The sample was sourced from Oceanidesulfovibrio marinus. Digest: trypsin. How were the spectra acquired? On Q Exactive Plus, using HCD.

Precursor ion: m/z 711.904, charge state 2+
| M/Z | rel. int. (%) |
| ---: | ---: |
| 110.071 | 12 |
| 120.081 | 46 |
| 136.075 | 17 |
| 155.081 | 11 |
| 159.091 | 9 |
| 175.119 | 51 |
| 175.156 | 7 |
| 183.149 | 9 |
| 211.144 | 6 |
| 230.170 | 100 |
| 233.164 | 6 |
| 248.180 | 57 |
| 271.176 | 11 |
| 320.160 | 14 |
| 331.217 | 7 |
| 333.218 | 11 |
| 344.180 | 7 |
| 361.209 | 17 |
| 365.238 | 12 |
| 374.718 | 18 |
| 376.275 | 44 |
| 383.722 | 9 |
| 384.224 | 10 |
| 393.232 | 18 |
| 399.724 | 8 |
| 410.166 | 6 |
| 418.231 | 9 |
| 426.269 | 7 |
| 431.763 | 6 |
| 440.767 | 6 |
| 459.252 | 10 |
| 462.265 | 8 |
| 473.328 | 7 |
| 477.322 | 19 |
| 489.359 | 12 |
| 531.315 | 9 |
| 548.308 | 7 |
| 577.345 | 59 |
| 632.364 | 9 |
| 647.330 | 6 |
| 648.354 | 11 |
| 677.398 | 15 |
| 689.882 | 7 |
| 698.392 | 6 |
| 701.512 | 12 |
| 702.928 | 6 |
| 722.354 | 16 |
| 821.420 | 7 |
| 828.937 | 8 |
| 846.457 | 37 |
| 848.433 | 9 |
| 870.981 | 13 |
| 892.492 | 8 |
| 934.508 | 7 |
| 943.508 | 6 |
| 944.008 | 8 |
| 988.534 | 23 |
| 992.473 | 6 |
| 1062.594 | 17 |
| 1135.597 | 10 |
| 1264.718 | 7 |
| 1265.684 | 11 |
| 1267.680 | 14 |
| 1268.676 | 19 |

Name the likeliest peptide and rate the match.
(tmt)-MGLTVDAAFIR (0.99)

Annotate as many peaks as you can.
F immonium = 120.081, y1 = 175.119, whole tag = 230.170, y2-NH3 = 271.176, a1 = 333.218, b1 = 361.209, b2 = 418.231, b3 = 531.315, y5 = 577.345, b4 = 632.364, b6 = 846.457, y8 = 892.492, b8 = 988.534, y10 = 1062.594, b9 = 1135.597
Likely co-fragmented peptide: (tmt)-TEFDVILK(tmt) [z=2] - y1 = 376.275, y2 = 489.359, y4 = 701.512, b4 = 722.354, b5 = 821.420, b6 = 934.508